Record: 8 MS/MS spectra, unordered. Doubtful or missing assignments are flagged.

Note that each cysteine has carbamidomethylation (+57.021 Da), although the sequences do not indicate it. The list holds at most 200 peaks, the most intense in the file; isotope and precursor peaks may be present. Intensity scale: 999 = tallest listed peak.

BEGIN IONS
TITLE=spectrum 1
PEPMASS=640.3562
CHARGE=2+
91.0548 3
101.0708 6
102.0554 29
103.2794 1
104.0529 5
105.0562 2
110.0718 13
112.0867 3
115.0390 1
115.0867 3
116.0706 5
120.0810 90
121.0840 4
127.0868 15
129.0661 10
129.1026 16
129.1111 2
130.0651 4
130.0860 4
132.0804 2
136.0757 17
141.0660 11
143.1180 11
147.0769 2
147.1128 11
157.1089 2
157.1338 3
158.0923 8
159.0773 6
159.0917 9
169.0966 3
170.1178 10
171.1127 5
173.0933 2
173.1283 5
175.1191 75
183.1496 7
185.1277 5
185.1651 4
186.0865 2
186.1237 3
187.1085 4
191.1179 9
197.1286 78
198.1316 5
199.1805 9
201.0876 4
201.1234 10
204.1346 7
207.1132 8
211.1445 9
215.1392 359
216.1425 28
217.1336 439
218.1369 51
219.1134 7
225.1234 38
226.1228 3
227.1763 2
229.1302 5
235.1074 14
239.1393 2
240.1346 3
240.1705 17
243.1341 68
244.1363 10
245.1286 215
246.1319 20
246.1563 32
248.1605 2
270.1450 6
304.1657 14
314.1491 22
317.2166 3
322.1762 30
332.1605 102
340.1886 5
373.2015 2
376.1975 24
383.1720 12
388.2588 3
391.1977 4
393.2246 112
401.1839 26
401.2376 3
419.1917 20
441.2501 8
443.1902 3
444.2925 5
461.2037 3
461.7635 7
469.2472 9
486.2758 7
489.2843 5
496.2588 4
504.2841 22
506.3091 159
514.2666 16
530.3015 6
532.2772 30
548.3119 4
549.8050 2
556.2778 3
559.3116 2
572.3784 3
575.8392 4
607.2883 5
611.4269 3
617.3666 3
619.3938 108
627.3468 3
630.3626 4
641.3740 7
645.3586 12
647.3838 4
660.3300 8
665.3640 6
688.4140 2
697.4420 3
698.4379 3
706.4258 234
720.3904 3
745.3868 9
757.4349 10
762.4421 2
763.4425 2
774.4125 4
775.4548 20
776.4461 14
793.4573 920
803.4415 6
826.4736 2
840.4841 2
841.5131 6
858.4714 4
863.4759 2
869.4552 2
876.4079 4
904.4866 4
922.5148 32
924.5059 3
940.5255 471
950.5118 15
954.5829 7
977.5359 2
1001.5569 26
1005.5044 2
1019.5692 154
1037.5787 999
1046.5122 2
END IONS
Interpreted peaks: 175.1191 = y1 | 246.1563 = y2 | 393.2246 = y3 | 506.3091 = y4 | 619.3938 = y5 | 706.4258 = y6 | 793.4573 = y7 | 940.5255 = y8 | 1037.5787 = y9 | 575.8392 = y10^2+ | 243.1341 = b2 | 340.1886 = b3 | 157.1089 = y1-18 | 158.0923 = y1-17 | 229.1302 = y2-17 | 376.1975 = y3-17 | 489.2843 = y4-17 | 688.4140 = y6-18 | 922.5148 = y8-18 | 461.7635 = y8-18^2+ | 1019.5692 = y9-18 | 225.1234 = b2-18 | 322.1762 = b3-18 | 469.2472 = b4-18 | 556.2778 = b5-18 | 102.0554 = a1 | 215.1392 = a2 | 173.1283 = internal SL-28 | 183.1496 = internal LP-28 | 191.1179 = internal FA-28 | 199.1805 = internal LI-28 | 201.1234 = internal SL | 207.1132 = internal FS-28 | 211.1445 = internal LP | 217.1336 = internal PF-28 | 219.1134 = internal FA | 227.1763 = internal LI | 235.1074 = internal FS | 245.1286 = internal PF | 314.1491 = internal PFS-18 | 332.1605 = internal PFS | 401.2376 = internal SSLI | 419.1917 = internal PFSS | 532.2772 = internal PFSSL | 645.3586 = internal PFSSLI | 112.0867 = immonium R-17 | 120.0810 = immonium F | 121.0840 = immonium F M+1 | 216.1425 = a2 M+1 | 218.1369 = internal PF-28 M+1 | 244.1363 = b2 M+1 | 246.1319 = internal PF M+1
Best hit: ELPFSSLIFAR (almost certain)
Chemical formula: C61H94N14O16; Precursor neutral mass: 1278.698 Da

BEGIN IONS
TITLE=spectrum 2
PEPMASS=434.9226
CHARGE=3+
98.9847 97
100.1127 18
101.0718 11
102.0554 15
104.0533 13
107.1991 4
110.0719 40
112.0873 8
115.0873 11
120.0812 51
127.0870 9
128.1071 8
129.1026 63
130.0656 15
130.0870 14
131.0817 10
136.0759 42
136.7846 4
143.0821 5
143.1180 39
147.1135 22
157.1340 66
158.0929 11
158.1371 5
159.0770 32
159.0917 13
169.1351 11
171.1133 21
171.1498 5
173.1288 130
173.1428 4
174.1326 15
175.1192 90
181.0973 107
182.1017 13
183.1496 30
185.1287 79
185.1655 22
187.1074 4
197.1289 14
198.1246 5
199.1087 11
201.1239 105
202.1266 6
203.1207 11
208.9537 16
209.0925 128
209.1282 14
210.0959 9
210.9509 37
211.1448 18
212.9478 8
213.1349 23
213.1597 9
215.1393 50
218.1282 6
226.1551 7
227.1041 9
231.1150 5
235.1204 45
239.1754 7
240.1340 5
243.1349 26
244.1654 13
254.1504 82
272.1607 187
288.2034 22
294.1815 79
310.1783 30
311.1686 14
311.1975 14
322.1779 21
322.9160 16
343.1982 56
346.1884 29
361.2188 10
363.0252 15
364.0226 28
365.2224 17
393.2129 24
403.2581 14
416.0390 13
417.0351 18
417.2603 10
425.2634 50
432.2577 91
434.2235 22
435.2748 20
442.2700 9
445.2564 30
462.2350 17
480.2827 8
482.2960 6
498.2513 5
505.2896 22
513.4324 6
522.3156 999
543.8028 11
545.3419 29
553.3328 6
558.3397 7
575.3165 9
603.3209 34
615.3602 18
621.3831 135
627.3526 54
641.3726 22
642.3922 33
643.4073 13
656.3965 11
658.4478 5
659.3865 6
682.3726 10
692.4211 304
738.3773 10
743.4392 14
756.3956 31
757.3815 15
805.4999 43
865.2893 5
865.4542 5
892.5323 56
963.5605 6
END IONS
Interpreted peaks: 175.1192 = y1 | 288.2034 = y2 | 425.2634 = y3 | 213.1349 = y3^2+ | 522.3156 = y4 | 621.3831 = y5 | 311.1975 = y5^2+ | 692.4211 = y6 | 805.4999 = y7 | 403.2581 = y7^2+ | 892.5323 = y8 | 482.2960 = y9^2+ | 227.1041 = b2 | 498.2513 = b5 | 682.3726 = b7 | 158.0929 = y1-17 | 505.2896 = y4-17 | 209.0925 = b2-18 | 322.1779 = b3-18 | 393.2129 = b4-18 | 102.0554 = a1 | 199.1087 = a2 | 131.0817 = internal AS-28 | 143.1180 = internal AV-28 | 157.1340 = internal LA-28 | 159.0770 = internal AS | 169.1351 = internal VP-28 | 171.1133 = internal AV | 173.1288 = internal SL-28 | 183.1496 = internal PL-28 | 185.1287 = internal LA | 197.1289 = internal VP | 201.1239 = internal SL | 211.1448 = internal PL | 235.1204 = internal PH | 254.1504 = internal LAS-18 | 272.1607 = internal LAS | 343.1982 = internal ASLA | 553.3328 = internal PLASLA | 110.0719 = immonium H | 112.0873 = immonium R-17 | 158.1371 = internal LA-28 M+1 | 174.1326 = internal SL-28 M+1 | 202.1266 = internal SL M+1 | 210.0959 = b2-18 M+1
Best hit: EPLASLAVPHLR (almost certain)
Chemical formula: C59H99N17O16; Precursor neutral mass: 1301.746 Da

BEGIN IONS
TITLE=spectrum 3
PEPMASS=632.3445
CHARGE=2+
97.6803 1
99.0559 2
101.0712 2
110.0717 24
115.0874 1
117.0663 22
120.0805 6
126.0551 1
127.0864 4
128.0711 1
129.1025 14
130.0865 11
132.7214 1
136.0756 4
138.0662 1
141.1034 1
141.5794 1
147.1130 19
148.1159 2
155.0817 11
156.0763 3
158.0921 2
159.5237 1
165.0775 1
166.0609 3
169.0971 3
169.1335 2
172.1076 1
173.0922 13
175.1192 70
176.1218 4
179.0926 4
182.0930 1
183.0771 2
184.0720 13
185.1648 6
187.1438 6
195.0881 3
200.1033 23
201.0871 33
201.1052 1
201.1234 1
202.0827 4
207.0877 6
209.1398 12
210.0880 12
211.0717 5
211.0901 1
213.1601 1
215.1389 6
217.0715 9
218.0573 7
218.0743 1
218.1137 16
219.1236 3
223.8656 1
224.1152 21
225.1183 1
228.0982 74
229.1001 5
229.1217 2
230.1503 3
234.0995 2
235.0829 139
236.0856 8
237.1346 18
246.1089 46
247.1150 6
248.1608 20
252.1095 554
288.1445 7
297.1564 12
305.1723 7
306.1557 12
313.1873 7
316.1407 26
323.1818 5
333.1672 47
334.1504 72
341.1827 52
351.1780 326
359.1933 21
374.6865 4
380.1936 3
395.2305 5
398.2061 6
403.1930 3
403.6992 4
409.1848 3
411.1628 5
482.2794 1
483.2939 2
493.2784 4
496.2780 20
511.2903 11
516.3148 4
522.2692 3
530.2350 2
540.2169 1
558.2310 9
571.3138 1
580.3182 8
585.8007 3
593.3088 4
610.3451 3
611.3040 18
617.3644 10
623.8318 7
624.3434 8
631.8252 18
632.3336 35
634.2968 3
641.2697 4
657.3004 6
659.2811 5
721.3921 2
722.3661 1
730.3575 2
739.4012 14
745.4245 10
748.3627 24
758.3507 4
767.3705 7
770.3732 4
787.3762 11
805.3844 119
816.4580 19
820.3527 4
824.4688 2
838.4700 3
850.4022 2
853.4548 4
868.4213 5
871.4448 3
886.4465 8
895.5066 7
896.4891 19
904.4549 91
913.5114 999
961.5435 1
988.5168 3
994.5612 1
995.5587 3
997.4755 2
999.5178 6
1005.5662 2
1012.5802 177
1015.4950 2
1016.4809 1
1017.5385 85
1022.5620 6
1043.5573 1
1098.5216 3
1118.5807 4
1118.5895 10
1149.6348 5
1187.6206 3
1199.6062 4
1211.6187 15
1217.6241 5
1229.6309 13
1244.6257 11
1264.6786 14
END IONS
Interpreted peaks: 175.1192 = y1 | 516.3148 = y4 | 617.3644 = y5 | 745.4245 = y6 | 816.4580 = y7 | 913.5114 = y8 | 1012.5802 = y9 | 1149.6348 = y10 | 252.1095 = b2 | 351.1780 = b3 | 374.6865 = b7^2+ | 158.0921 = y1-17 | 895.5066 = y8-18 | 896.4891 = y8-17 | 994.5612 = y9-18 | 995.5587 = y9-17 | 234.0995 = b2-18 | 235.0829 = b2-17 | 333.1672 = b3-18 | 334.1504 = b3-17 | 730.3575 = b7-18 | 224.1152 = a2 | 323.1818 = a3 | 623.8318 = prec-17^2+ | 141.1034 = internal PA-28 | 169.0971 = internal PA | 172.1076 = internal AQ-28 | 187.1438 = internal TL-28 | 200.1033 = internal AQ | 209.1398 = internal HV-28 | 215.1389 = internal TL | 237.1346 = internal HV | 297.1564 = internal PAQ | 398.2061 = internal PAQT | 511.2903 = internal PAQTL | 101.0712 = immonium Q | 110.0717 = immonium H | 176.1218 = y1 M+1 | 201.1052 = internal AQ M+1 | 225.1183 = a2 M+1 | 236.0856 = b2-17 M+1
Best hit: NHVPAQTLIDR (almost certain)
Chemical formula: C54H90N18O17; Precursor neutral mass: 1262.674 Da

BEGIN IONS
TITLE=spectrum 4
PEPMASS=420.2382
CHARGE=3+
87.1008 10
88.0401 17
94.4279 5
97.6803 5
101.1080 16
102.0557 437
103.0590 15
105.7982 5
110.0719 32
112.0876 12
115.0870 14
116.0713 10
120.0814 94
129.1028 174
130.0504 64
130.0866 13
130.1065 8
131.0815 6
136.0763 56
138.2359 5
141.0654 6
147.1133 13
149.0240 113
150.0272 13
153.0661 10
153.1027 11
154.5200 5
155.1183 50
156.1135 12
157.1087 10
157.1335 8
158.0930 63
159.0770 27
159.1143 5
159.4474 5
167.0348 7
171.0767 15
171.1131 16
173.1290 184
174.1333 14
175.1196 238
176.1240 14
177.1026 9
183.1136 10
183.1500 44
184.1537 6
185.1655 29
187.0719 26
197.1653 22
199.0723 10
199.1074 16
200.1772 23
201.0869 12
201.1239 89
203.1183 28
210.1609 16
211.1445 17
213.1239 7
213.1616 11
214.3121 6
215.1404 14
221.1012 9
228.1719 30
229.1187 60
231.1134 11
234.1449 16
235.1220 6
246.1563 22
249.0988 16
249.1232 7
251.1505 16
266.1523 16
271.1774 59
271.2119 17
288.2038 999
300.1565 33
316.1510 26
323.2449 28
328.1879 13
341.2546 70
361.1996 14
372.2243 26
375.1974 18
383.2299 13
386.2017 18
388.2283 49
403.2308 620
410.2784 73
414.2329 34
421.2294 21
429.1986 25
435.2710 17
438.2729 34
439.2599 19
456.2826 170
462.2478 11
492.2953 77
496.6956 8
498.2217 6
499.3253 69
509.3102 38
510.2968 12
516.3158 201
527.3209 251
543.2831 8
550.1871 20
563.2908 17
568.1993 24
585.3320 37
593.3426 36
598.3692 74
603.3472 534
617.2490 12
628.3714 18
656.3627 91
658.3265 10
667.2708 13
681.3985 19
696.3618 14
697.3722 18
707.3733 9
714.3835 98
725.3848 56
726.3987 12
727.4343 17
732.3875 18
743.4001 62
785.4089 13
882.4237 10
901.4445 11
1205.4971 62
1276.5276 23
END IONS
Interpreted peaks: 175.1196 = y1 | 288.2038 = y2 | 403.2308 = y3 | 516.3158 = y4 | 603.3472 = y5 | 732.3875 = y6 | 228.1719 = b2 | 341.2546 = b3 | 456.2826 = b4 | 527.3209 = b5 | 656.3627 = b6 | 743.4001 = b7 | 157.1087 = y1-18 | 158.0930 = y1-17 | 271.1774 = y2-17 | 386.2017 = y3-17 | 585.3320 = y5-18 | 714.3835 = y6-18 | 210.1609 = b2-18 | 211.1445 = b2-17 | 323.2449 = b3-18 | 438.2729 = b4-18 | 439.2599 = b4-17 | 509.3102 = b5-18 | 510.2968 = b5-17 | 725.3848 = b7-18 | 101.1080 = a1 | 200.1772 = a2 | 499.3253 = a5 | 628.3714 = a6 | 414.2329 = prec-18^3+ | 159.0770 = internal DA-28 | 173.1290 = internal SL-28 | 183.1136 = internal SL-18 | 185.1655 = internal VI-28 | 187.0719 = internal DA | 201.0869 = internal AE | 201.1239 = internal SL | 213.1616 = internal VI | 229.1187 = internal ID | 300.1565 = internal IDA | 316.1510 = internal SLD | 328.1879 = internal VID | 429.1986 = internal IDAE | 88.0401 = immonium D | 102.0557 = immonium E | 112.0876 = immonium R-17 | 103.0590 = immonium E M+1 | 174.1333 = internal SL-28 M+1 | 176.1240 = y1 M+1
Best hit: KVIDAESLDLR (almost certain)
Chemical formula: C54H95N15O19; Precursor neutral mass: 1257.693 Da

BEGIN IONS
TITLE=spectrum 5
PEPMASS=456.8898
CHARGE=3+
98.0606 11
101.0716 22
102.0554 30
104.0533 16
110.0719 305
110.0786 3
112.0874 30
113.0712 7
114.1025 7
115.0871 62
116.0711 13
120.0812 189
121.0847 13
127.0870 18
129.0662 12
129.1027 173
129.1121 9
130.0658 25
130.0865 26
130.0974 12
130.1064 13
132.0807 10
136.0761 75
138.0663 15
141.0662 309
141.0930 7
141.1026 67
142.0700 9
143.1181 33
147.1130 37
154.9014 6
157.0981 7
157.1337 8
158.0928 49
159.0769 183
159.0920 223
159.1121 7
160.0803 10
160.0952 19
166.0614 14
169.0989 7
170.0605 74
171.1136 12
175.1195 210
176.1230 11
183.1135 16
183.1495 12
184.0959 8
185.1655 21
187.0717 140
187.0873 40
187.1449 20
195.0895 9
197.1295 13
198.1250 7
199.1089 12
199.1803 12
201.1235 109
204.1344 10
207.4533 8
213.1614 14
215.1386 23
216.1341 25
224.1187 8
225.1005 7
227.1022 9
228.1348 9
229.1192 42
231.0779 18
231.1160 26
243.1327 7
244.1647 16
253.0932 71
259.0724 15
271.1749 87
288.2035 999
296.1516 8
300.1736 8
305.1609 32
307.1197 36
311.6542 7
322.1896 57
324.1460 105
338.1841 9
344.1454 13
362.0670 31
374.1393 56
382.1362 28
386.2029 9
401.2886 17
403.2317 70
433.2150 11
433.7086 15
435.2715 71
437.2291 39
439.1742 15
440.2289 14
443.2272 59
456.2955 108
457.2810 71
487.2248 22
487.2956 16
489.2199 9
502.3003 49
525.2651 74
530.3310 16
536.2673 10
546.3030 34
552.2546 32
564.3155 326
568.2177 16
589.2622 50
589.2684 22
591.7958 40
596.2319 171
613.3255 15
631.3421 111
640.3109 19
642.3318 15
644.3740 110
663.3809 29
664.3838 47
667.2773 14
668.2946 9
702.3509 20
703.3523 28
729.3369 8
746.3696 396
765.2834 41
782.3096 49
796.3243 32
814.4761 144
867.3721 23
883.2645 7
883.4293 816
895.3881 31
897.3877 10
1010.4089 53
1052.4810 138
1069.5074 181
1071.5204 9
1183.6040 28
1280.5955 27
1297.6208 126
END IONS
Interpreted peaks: 175.1195 = y1 | 288.2035 = y2 | 403.2317 = y3 | 502.3003 = y4 | 631.3421 = y5 | 746.3696 = y6 | 883.4293 = y7 | 1069.5074 = y8 | 591.7958 = y9^2+ | 1297.6208 = y10 | 187.0717 = b2 | 867.3721 = b7 | 158.0928 = y1-17 | 271.1749 = y2-17 | 386.2029 = y3-17 | 729.3369 = y6-17 | 433.2150 = y7-18^2+ | 433.7086 = y7-17^2+ | 1052.4810 = y8-17 | 1280.5955 = y10-17 | 640.3109 = y10-18^2+ | 159.0769 = a2 | 201.1235 = internal DL-28 | 225.1005 = internal HD-28 | 229.1192 = internal DL | 253.0932 = internal HD | 296.1516 = internal WH-28 | 300.1736 = internal LW | 324.1460 = internal WH | 344.1454 = internal DEV | 382.1362 = internal HDE | 437.2291 = internal LWH | 439.1742 = internal WHD | 552.2546 = internal DLWH | 568.2177 = internal WHDE | 102.0554 = immonium E | 110.0719 = immonium H | 112.0874 = immonium R-17 | 129.1121 = immonium R | 159.0920 = immonium W | 160.0803 = a2 M+1 | 160.0952 = immonium W M+1 | 176.1230 = y1 M+1
Best hit: ADLWHDEVDLR (almost certain)
Chemical formula: C60H89N17O20; Precursor neutral mass: 1367.648 Da

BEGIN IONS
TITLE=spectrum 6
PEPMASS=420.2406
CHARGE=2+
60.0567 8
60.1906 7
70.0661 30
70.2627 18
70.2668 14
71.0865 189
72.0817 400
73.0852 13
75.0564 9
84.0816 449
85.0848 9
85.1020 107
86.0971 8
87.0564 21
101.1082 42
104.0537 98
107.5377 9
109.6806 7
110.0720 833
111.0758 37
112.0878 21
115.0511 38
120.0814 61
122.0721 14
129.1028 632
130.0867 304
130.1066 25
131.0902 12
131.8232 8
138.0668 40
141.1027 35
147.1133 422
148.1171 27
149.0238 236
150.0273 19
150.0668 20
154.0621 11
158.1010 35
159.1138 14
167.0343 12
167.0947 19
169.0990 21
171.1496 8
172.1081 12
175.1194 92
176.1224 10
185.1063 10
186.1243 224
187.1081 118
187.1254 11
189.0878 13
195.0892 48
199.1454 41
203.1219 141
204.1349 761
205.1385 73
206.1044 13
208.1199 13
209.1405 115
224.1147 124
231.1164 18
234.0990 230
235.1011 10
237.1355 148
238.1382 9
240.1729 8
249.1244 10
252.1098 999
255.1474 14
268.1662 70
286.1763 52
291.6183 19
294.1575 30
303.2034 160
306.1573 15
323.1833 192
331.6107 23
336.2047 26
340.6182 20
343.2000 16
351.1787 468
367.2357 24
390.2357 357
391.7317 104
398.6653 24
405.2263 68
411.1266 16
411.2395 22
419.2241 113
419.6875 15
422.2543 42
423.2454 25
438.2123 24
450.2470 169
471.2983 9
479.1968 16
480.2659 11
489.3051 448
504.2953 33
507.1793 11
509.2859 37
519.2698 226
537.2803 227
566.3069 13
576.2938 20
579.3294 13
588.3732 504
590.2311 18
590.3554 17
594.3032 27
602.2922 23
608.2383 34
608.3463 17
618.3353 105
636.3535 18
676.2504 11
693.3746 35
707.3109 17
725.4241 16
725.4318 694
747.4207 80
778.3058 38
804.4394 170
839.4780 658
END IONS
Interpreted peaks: 147.1133 = y1 | 204.1349 = y2 | 303.2034 = y3 | 390.2357 = y4 | 489.3051 = y5 | 588.3732 = y6 | 725.4318 = y7 | 391.7317 = y8^2+ | 115.0511 = b2 | 252.1098 = b3 | 351.1787 = b4 | 450.2470 = b5 | 537.2803 = b6 | 636.3535 = b7 | 693.3746 = b8 | 129.1028 = y1-18 | 130.0867 = y1-17 | 186.1243 = y2-18 | 187.1081 = y2-17 | 286.1763 = y3-17 | 471.2983 = y5-18 | 234.0990 = b3-18 | 519.2698 = b6-18 | 618.3353 = b7-18 | 87.0564 = a2 | 224.1147 = a3 | 323.1833 = a4 | 422.2543 = a5 | 509.2859 = a6 | 411.2395 = prec-18^2+ | 839.4780 = prec | 167.0947 = internal GH-28 | 171.1496 = internal VV-28 | 195.0892 = internal GH | 199.1454 = internal VV | 209.1405 = internal HV-28 | 237.1355 = internal HV | 294.1575 = internal GHV | 336.2047 = internal HVV | 343.2000 = internal VSVG | 72.0817 = immonium V | 84.0816 = immonium K-17 | 101.1082 = immonium K | 110.0720 = immonium H | 73.0852 = immonium V M+1 | 85.0848 = immonium K-17 M+1 | 111.0758 = immonium H M+1 | 130.1066 = y1-18 M+1 | 131.0902 = y1-17 M+1 | 148.1171 = y1 M+1 | 187.1254 = y2-18 M+1 | 205.1385 = y2 M+1 | 235.1011 = b3-18 M+1 | 238.1382 = internal HV M+1
Best hit: GGHVVSVGK (almost certain)
Chemical formula: C36H62N12O11; Precursor neutral mass: 838.467 Da

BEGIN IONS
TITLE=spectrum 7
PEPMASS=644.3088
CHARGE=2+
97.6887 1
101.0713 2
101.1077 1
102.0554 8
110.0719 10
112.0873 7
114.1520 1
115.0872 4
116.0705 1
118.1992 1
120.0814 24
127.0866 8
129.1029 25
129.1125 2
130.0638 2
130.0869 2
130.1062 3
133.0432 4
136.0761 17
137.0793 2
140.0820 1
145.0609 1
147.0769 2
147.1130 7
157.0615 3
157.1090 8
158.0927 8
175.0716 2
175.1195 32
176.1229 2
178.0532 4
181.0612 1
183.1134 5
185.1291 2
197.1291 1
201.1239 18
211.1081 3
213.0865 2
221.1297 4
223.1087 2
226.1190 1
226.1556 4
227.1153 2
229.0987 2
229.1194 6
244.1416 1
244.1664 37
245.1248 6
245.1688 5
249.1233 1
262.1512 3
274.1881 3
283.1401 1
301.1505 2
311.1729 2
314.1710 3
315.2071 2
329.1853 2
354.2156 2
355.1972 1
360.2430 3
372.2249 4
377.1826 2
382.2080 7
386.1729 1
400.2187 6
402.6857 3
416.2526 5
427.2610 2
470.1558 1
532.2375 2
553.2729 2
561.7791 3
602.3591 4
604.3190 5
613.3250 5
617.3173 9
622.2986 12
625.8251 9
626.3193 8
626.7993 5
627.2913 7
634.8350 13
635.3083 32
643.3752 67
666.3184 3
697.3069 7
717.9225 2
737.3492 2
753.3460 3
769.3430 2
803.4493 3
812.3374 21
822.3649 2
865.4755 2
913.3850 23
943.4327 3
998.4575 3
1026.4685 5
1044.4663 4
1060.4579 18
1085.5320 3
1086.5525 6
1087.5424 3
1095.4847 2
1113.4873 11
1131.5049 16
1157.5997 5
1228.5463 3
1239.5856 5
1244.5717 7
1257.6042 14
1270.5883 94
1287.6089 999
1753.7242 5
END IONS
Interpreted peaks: 175.1195 = y1 | 262.1512 = y2 | 622.2986 = y5 | 943.4327 = y8 | 1131.5049 = y10 | 244.1416 = b2 | 666.3184 = b6 | 753.3460 = b7 | 377.1826 = b7^2+ | 913.3850 = b8 | 1026.4685 = b9 | 157.1090 = y1-18 | 158.0927 = y1-17 | 245.1248 = y2-17 | 227.1153 = b2-17 | 1095.4847 = b10-18 | 129.1125 = a1 | 635.3083 = prec-18^2+ | 1287.6089 = prec | 112.0873 = immonium R-17 | 120.0814 = immonium F | 133.0432 = immonium C(cam) | 176.1229 = y1 M+1
Best hit: RSTSSFSCLSR (highly likely)
Chemical formula: C51H86N18O19S; Precursor neutral mass: 1286.603 Da

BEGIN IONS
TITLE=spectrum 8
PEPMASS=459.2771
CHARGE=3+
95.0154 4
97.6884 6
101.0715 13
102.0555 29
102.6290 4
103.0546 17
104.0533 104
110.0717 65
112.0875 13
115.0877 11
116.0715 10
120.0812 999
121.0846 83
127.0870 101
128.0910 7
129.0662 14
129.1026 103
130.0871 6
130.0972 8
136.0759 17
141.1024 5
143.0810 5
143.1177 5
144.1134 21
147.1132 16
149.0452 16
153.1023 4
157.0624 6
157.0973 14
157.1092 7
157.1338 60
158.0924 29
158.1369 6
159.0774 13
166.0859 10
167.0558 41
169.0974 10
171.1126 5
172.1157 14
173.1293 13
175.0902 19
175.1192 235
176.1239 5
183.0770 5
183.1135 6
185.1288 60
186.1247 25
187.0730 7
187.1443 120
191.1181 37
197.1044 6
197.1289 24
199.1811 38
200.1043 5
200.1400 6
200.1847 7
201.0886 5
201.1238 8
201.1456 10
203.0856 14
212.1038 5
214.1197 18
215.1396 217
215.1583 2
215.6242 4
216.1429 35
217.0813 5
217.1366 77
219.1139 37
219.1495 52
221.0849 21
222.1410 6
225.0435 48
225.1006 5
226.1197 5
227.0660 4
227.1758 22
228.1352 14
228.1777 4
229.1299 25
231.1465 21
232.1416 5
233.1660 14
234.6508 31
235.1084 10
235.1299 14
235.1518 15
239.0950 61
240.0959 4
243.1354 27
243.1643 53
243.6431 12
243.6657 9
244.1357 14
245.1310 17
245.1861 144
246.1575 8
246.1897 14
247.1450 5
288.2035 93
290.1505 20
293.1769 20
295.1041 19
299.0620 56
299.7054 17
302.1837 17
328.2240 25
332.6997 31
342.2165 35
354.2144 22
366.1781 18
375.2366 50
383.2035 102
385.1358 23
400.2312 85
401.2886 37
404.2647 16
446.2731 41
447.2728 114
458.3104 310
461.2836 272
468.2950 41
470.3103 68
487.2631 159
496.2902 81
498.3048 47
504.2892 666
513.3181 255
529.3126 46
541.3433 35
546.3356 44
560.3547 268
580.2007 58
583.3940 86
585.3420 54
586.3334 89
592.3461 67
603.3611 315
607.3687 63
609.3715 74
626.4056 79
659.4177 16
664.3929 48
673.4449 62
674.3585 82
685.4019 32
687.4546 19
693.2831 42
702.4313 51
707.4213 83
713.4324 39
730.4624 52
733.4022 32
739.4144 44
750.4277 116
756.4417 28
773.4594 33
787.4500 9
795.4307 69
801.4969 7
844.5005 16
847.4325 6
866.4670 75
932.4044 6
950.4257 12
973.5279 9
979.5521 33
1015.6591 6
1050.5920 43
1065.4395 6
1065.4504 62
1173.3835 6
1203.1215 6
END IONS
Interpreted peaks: 147.1132 = y1 | 504.2892 = b4 | 603.3611 = b5 | 302.1837 = b5^2+ | 773.4594 = b7 | 129.1026 = y1-18 | 130.0871 = y1-17 | 127.0870 = b2-17^2+ | 487.2631 = b4-17 | 243.6431 = b4-18^2+ | 244.1357 = b4-17^2+ | 585.3420 = b5-18 | 586.3334 = b5-17 | 293.1769 = b5-18^2+ | 756.4417 = b7-17 | 101.0715 = immonium Q | 112.0875 = immonium R-17 | 136.0759 = immonium Y
Best hit: RLAYVGITRAQK (more likely than not)
Precursor neutral mass: 1374.809 Da

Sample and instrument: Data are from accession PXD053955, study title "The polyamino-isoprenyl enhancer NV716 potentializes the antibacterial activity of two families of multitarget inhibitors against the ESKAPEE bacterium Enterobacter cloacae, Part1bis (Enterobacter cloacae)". Organism of origin: Enterobacter cloacae. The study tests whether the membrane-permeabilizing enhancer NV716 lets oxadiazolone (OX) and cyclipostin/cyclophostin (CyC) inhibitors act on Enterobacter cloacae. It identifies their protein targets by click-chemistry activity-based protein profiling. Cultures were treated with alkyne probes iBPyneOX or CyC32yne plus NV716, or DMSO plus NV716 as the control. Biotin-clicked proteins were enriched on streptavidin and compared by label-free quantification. Proteolysis was carried out with trypsin. MS instrument: Q Exactive Plus. Note that fragments of known charge are reported as if singly charged.